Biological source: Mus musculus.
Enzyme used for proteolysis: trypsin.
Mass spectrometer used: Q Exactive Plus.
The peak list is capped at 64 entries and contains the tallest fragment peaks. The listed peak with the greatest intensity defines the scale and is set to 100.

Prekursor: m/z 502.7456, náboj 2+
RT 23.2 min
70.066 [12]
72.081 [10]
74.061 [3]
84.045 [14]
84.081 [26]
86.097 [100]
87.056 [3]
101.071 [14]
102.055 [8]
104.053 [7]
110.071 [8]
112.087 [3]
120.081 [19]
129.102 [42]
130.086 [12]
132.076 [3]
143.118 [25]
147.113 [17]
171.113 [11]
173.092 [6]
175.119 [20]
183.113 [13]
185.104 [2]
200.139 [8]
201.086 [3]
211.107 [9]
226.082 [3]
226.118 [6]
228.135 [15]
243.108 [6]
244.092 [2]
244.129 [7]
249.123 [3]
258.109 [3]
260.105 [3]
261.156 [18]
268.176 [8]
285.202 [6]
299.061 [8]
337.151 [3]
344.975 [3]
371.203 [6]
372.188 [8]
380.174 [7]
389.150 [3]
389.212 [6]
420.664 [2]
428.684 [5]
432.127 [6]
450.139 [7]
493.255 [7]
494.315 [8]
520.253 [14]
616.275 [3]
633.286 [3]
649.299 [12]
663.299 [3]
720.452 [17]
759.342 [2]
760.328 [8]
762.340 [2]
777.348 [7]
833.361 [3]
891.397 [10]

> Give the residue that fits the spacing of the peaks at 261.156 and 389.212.
That is a gap of 128.056, so it matches glutamine (Q) (residue mass 128.059).

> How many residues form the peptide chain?
It has 8 residues.

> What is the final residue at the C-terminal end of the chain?
Lysine (K)

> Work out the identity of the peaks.
imm E-H2O = 84.05; imm K-NH3 = 84.08; imm L/I = 86.10; imm N = 87.06; imm Q = 101.07; imm E = 102.06; imm M = 104.05; y1-H2O = 129.10; y1-NH3 = 130.09; y1 = 147.11; a2 = 200.14; b2-NH3 = 211.11; b2 = 228.14; int NQ = 243.11; y2-NH3 = 244.13; int QE = 258.11; int MQ = 260.11; y2 = 261.16; y3-H2O = 371.20; y3-NH3 = 372.19; y6-H2O^2+ = 380.17; int QEM = 389.15; y3 = 389.21; y4 = 520.25; b5 = 616.28; y5 = 649.30; y6-H2O = 759.34; y6-NH3 = 760.33; y6 = 777.35; y7 = 891.40

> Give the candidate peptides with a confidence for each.
1) LNQEMQNK (confidence 0.99)